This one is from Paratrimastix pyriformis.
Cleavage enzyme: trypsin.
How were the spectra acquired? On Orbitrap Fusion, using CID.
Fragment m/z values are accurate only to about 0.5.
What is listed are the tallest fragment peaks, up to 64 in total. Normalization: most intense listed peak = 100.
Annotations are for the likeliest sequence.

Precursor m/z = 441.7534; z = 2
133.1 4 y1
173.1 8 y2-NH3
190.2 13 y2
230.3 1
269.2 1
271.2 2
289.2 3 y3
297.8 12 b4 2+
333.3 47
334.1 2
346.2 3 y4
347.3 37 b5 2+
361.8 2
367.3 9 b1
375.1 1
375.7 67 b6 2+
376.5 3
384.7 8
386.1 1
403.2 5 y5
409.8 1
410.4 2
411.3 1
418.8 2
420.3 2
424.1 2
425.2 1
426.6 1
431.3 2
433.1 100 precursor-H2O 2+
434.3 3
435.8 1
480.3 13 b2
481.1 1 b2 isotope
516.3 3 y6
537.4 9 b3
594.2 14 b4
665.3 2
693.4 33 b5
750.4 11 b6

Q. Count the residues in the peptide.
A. 7 residues long.

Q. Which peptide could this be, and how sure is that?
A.
- [TMT6plex]-HIGGVGN - almost certain, 99%

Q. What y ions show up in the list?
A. y1, y2, y3, y4, y5 and y6.